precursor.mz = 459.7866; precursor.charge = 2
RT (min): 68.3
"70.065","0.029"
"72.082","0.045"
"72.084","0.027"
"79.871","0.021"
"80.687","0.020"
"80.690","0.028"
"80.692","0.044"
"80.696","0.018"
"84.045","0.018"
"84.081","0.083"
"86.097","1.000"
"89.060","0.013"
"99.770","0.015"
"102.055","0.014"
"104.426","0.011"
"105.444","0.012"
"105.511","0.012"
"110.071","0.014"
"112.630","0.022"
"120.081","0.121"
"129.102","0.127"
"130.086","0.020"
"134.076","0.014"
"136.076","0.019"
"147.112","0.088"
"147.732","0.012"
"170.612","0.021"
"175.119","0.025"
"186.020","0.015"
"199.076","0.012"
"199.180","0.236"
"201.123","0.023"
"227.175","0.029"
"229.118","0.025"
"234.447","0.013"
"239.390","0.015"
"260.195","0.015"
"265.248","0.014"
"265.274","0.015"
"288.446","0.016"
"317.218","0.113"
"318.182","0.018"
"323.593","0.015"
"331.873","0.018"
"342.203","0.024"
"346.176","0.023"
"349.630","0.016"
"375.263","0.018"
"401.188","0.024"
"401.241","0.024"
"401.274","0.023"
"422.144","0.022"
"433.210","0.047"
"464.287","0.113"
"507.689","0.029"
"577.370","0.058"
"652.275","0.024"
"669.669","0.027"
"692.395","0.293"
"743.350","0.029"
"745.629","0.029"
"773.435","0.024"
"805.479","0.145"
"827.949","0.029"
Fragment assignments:
y1: 147.112
y2: 260.195
y3: 317.218
y4: 464.287
y5: 577.370
y6: 692.395
y7: 805.479
b2: 227.175
b3: 342.203
y1-H2O: 129.102
y1-NH3: 130.086
a2: 199.180
internal LD-CO: 201.123
internal LD: 229.118
internal LFG: 318.182
internal DLFG: 433.210
imm. K-NH3: 84.081
imm. L/I: 86.097
imm. F: 120.081
Proposed peptide: LLDLFGLK [99%]
Modifications: none | Molecular formula: C45H75N9O11 | Calculated monoisotopic mass: 917.5586 Da | Precursor mass error: +0.0 ppm | Share of listed intensity explained: 74% | Order taken from the database: none

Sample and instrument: Organism(s): Schistosoma mansoni. Sample details: material: esophageal fragment; time: adult, 45 days after mouse infection. Proteolytic enzyme: trypsin.